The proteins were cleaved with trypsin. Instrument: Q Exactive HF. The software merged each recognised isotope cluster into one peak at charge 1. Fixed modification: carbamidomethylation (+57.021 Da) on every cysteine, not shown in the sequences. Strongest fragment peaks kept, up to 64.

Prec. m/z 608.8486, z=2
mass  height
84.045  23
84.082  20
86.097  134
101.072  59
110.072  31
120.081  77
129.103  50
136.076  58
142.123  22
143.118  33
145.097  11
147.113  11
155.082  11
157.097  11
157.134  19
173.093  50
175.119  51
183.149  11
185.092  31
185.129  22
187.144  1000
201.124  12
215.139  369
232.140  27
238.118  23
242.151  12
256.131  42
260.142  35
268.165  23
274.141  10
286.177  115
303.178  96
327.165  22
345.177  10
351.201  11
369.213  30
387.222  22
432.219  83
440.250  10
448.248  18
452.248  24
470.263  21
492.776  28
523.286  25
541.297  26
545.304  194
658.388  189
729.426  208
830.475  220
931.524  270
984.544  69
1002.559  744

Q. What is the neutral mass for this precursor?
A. 1215.683 Da [(m/z − 1.00728) × 2].

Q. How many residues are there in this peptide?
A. Number of residues: 12.

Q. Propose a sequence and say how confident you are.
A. TIATTAILEAGR, very high

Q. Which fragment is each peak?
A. {"175.119": "y1", "232.140": "y2", "303.178": "y3", "432.219": "y4", "545.304": "y5", "658.388": "y6", "729.426": "y7", "830.475": "y8", "931.524": "y9", "1002.559": "y10", "215.139": "b2", "286.177": "b3", "387.222": "b4", "984.544": "y10-H2O", "492.776": "y10-H2O^2", "268.165": "b3-H2O", "369.213": "b4-H2O", "470.263": "b5-H2O", "541.297": "b6-H2O", "187.144": "a2", "145.097": "int(AT-CO)", "155.082": "int(AT-H2O)", "157.134": "int(IA-CO)", "173.093": "int(AT)", "185.129": "int(IA)", "256.131": "int(ATT-H2O)", "274.141": "int(ATT)", "345.177": "int(ATTA)", "84.045": "Imm-E-H2O", "86.097": "Imm-L/I"}

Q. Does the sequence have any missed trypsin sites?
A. Zero.

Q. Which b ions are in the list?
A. b2, b3 and b4.

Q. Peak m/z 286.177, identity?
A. At m/z 286.177 the ion is b3, which denotes the first 3 residues (TIA), charge 1+.